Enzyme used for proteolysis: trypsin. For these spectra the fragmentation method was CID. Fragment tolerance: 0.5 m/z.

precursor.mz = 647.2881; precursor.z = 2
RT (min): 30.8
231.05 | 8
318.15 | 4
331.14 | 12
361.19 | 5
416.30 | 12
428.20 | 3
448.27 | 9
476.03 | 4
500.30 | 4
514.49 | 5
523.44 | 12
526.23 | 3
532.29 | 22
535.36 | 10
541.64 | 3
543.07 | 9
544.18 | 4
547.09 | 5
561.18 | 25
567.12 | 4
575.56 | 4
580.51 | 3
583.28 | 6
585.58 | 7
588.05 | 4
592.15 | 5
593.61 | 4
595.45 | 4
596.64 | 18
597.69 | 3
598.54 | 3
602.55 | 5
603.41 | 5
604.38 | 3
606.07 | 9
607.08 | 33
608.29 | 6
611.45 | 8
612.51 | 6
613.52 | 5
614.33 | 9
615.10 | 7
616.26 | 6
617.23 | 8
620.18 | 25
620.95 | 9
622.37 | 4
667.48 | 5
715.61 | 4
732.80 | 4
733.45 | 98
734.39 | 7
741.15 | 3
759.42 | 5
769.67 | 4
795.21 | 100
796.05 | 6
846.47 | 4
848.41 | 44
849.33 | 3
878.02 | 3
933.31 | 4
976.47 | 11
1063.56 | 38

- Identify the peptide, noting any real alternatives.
  1. TESQDPTSSWR: 0.99

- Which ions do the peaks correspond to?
  m/z 231.05: b2
m/z 318.15: b3
m/z 361.19: y2
m/z 428.20: b4-H2O
m/z 448.27: y3
m/z 523.44: y9-H2O++
m/z 532.29: y9++
m/z 535.36: y4
m/z 543.07: b5-H2O
m/z 561.18: b5
m/z 596.64: y10++
m/z 733.45: y6
m/z 734.39: y6 isotope
m/z 759.42: b7
m/z 846.47: b8
m/z 848.41: y7
m/z 849.33: y7 isotope
m/z 933.31: b9
m/z 976.47: y8
m/z 1063.56: y9

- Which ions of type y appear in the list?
  y2, y3, y4, y6, y7, y8, y9 and y10.

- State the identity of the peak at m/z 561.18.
  It is b5 at m/z 561.18: the first 5 residues (TESQD), charge 1+.

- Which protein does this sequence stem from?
  Bridge-like lipid transfer protein family member 1 (Bltp1, A2AAE1, Mus musculus), residues 187 to 197 (other genes whose proteins hold it: 2).

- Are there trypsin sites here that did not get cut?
  No missed cleavages.